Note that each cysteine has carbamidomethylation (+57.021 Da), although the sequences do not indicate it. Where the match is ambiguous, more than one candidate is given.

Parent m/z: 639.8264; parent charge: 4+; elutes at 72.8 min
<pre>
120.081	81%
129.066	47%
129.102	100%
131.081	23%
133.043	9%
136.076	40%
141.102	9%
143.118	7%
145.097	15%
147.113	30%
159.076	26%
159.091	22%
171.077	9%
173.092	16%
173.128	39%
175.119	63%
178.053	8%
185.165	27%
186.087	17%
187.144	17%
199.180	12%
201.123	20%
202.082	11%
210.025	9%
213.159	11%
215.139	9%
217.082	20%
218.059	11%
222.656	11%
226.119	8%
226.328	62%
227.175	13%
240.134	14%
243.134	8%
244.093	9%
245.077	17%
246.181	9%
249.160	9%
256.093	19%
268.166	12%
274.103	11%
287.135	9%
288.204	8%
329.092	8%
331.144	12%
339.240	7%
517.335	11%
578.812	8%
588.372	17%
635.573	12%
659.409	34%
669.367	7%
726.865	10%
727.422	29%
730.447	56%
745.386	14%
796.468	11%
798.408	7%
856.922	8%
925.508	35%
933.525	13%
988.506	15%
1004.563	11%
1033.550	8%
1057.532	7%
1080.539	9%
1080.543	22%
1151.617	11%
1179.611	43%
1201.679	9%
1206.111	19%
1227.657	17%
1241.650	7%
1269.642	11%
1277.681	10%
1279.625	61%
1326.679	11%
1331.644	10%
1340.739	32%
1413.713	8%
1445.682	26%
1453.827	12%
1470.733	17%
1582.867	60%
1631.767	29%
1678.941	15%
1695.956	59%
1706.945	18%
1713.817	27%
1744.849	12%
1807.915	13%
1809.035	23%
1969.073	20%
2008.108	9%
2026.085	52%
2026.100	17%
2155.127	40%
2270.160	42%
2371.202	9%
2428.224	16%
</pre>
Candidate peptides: {"GAGTDEGCLIEILASRNPEEIRR": "high"}
Mods: only the fixed ones | Precursor error: +0.1 ppm | Share of listed intensity explained: 31% | Bond coverage: 15 of 22 | Neutral mass: 2555.276 Da | Order not shown by the fragments: G1-A2, S15-E20, I21-R22
Peaks accounted for:
175.119 → y1
1582.867 → y13
1695.956 → y14
2026.085 → y17
129.066 → b2
2270.160 → y19
2155.127 → y18
1340.739 → y11
727.422 → y12^2+
1809.035 → y15
1969.073 → y16
1206.111 → y21-NH3^2+
256.093 → internal-GTD-H2O
1227.657 → y10
186.087 → b3
2428.224 → y21
331.144 → internal-GCL
1453.827 → y12
635.573 → precursor-NH3^4+
222.656 → y3^2+
274.103 → internal-GTD
133.043 → immonium C(cam)
2371.202 → y20
287.135 → b4
578.812 → y9^2+

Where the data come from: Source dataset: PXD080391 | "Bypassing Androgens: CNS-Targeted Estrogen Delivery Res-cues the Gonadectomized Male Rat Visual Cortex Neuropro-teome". The sample was taken from Rattus norvegicus. Conditions of this sample: strain: Brown Norway; material: visual cortex. The proteins had been digested by trypsin. Note that the instrument was Orbitrap Exploris 480.